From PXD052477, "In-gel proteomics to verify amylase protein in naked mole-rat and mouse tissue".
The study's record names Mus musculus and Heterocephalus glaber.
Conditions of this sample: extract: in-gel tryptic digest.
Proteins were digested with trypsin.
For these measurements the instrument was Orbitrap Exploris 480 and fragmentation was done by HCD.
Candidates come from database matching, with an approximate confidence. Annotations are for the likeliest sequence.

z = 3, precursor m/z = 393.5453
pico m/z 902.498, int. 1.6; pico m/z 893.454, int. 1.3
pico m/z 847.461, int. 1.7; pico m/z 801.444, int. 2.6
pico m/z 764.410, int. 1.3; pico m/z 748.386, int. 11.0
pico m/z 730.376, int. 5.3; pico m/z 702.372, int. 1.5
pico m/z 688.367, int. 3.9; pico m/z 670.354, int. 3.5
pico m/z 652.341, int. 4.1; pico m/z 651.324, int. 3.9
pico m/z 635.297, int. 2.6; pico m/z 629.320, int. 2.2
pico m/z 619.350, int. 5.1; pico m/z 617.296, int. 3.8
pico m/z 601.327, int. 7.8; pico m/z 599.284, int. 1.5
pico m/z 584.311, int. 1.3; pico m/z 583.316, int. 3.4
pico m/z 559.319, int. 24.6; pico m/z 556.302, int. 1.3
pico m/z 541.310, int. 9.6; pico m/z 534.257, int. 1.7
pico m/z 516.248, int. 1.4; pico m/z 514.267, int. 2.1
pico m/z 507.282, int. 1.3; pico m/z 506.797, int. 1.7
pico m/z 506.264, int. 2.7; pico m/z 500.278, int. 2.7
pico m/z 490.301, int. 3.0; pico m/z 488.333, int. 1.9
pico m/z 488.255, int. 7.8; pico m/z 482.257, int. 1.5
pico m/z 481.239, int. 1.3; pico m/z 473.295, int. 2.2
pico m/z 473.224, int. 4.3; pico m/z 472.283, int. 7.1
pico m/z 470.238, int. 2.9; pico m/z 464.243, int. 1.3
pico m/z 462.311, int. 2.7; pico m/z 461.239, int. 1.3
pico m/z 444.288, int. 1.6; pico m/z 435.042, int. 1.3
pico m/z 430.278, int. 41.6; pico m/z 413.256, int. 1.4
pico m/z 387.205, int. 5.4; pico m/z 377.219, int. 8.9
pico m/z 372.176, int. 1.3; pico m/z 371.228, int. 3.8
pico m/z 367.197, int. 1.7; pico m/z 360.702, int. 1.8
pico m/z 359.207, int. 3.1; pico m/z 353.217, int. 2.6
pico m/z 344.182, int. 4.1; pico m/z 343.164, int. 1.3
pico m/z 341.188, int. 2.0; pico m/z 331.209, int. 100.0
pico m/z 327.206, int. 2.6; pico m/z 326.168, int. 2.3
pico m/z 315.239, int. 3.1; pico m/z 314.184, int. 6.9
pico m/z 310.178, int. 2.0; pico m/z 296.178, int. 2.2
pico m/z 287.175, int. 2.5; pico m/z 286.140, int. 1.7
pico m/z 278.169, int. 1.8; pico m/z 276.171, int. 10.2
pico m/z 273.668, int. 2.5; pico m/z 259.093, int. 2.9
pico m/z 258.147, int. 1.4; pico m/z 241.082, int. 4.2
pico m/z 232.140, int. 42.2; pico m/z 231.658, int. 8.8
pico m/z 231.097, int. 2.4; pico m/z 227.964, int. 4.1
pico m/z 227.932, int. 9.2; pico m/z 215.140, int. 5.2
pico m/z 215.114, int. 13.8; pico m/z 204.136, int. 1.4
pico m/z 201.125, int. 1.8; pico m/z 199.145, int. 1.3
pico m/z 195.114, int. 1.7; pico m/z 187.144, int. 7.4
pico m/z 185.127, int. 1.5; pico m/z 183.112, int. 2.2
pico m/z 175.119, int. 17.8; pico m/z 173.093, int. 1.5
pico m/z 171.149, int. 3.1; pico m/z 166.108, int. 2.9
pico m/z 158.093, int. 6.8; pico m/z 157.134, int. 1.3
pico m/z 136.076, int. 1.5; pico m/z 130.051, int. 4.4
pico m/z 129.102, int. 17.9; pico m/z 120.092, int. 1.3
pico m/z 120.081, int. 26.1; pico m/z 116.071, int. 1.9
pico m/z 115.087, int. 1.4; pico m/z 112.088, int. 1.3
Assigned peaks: 120.081 -> F immonium; 129.102 -> y1-H2O; 136.076 -> Y immonium; 157.134 -> a2; 185.127 -> b2; 204.136 -> y2; 326.168 -> y5++; 367.197 -> y3; 488.255 -> b8++; 514.267 -> y4; 651.324 -> y5; 764.410 -> y6; 893.454 -> y7
Suggested sequence: LATEIHFYGK, 90%
Modifications: none
Formula: C56H83N13O15
Precursor error: +0.8 ppm
Backbone bonds with an ion: 7 of 9
Measured neutral mass: 1177.614 Da
Residues the ladder does not order: L1-A2, G9-K10
Likely co-fragmented peptide: FKTIEEVVGR/3 at m/z 393.22, with 175.119 -> y1; 232.140 -> y2; 276.171 -> b2; 331.209 -> y3; 377.219 -> b3; 430.278 -> y4; 490.301 -> b4; 559.319 -> y5; 619.350 -> b5; 688.367 -> y6; 748.386 -> b6; 801.444 -> y7; 847.461 -> b7; 902.498 -> y8